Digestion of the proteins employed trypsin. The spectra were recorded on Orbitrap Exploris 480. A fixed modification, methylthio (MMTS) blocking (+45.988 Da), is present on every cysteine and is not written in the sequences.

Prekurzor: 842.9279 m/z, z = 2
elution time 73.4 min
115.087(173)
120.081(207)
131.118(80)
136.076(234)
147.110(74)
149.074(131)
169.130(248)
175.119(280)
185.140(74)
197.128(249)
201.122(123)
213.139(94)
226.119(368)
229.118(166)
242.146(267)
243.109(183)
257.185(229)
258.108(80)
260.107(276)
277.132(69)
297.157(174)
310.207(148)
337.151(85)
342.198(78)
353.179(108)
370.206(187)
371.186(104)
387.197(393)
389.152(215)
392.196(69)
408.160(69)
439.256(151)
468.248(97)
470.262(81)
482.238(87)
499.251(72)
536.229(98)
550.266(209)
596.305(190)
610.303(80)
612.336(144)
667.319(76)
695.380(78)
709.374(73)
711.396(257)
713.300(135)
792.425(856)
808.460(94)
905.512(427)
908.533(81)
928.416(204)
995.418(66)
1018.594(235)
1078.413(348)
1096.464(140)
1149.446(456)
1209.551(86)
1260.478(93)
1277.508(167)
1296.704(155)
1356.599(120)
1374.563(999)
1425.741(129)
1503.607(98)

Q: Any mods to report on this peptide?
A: No modification to report.

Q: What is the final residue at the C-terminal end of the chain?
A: It is lysine (K).

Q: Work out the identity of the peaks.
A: 468.248: y4; 596.305: y6; 695.380: y7; 792.425: y8; 905.512: y9; 1018.594: y10; 1296.704: y12; 1425.741: y13; 260.107: b2; 389.152: b3; 408.160: internal-EFM; 499.251: internal-PVGASS; 120.081: imm. F

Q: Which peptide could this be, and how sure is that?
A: MQEFMILPVGASSFK
Match confidence: confident, 99%
Not ruled out: none

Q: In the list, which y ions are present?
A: y4, y6, y7, y8, y9, y10, y12 and y13.

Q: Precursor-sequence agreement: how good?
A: Against the calculated m/z of 842.9255, the error is +2.9 ppm.